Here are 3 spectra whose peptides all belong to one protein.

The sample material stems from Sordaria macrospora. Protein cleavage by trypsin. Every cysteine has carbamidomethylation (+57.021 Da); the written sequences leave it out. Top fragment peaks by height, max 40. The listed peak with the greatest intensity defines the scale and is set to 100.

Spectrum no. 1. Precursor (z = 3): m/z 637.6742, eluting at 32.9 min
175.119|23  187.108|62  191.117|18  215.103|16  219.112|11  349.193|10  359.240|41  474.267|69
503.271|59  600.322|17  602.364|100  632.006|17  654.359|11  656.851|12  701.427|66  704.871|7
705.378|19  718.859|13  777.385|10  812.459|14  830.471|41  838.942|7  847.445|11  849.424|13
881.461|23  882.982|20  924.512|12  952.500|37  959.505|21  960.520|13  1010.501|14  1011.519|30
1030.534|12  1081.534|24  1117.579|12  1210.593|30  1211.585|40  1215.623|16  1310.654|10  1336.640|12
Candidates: {"FAQRPPPSAEEVKDALR": 0.99}
Ions assigned:
* 602.364 = y5
* 474.267 = y4
* 701.427 = y6
* 503.271 = b4
* 830.471 = y7
* 359.240 = y3
* 1211.585 = b11 isotope
* 952.500 = b9
* 1210.593 = b11
* 1081.534 = b10
* 881.461 = b8
* 175.119 = y1
* 959.505 = y8
* 191.117 = a2
* 600.322 = b5
* 632.006 = precursor-NH3+++
* 812.459 = y7-H2O
* 1117.579 = y10
* 1030.534 = y9
* 219.112 = b2
* 349.193 = b6++
* 704.871 = y13++

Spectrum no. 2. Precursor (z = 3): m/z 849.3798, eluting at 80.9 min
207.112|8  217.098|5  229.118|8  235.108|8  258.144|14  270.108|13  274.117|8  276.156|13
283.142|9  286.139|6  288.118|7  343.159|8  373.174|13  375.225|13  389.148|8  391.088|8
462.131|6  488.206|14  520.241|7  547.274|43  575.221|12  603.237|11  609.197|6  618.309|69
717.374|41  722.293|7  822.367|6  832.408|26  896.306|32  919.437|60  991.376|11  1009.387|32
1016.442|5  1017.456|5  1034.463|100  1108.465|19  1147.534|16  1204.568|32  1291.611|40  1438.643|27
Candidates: {"ASEFADCDIVFSGLDSDVAGDVEK": 0.99}
Ions assigned:
* 1034.463 = y10
* 618.309 = y6
* 919.437 = y9
* 547.274 = y5
* 717.374 = y7
* 1291.611 = y13
* 1009.387 = b9
* 1204.568 = y12
* 896.306 = b8
* 1438.643 = y14
* 832.408 = y8
* 1108.465 = b10
* 1147.534 = y11
* 488.206 = b5-H2O
* 258.144 = y2-H2O
* 375.225 = y3
* 276.156 = y2
* 373.174 = internal SGLD
* 270.108 = b3-H2O
* 991.376 = b9-H2O
* 603.237 = b6-H2O
* 229.118 = internal DI
* 207.112 = internal FS-CO
* 389.148 = internal CDI
* 391.088 = internal DCD
* 235.108 = internal FS
* 343.159 = internal DVAG
* 288.118 = b3
* 286.139 = internal GLD
* 462.131 = internal ADCD
* 1017.456 = y10-NH3
* 217.098 = internal FS-H2O
* 1016.442 = y10-H2O

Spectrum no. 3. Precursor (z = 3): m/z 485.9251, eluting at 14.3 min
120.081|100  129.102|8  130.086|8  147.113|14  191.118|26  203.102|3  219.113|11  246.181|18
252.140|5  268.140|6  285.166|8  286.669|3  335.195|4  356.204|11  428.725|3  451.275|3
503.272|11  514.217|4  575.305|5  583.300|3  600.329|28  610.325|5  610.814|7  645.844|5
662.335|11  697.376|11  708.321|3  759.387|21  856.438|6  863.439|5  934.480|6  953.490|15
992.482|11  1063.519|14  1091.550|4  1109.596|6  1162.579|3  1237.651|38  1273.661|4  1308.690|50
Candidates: {"FAQRPPPSAEEVK": 0.99}
Ions assigned:
* 120.081 = immonium F
* 1308.690 = y12
* 1237.651 = y11
* 600.329 = b5
* 191.118 = a2
* 759.387 = y7
* 246.181 = y2
* 953.490 = y9
* 147.113 = y1
* 219.113 = b2
* 503.272 = b4
* 662.335 = y6
* 697.376 = b6
* 356.204 = internal AQR
* 285.166 = internal QR
* 130.086 = y1-NH3
* 129.102 = y1-H2O
* 610.814 = y11-NH3++
* 934.480 = b9-H2O
* 1109.596 = y10
* 856.438 = y8
* 610.325 = y11-H2O++
* 252.140 = b4++
* 645.844 = y12-H2O++
* 575.305 = y5
* 514.217 = internal PSAEE
* 583.300 = b5-NH3
* 428.725 = y8++

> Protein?
Aspartate-semialdehyde dehydrogenase (SMACR_01246, A0A8S8ZET6).

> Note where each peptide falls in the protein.
ASEFADCDIVFSGLDSDVAGDVEK (74-97), FAQRPPPSAEEVK (259-271), FAQRPPPSAEEVKDALR (259-275).

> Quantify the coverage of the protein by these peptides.
Together they cover 41 out of 362 residues (11%).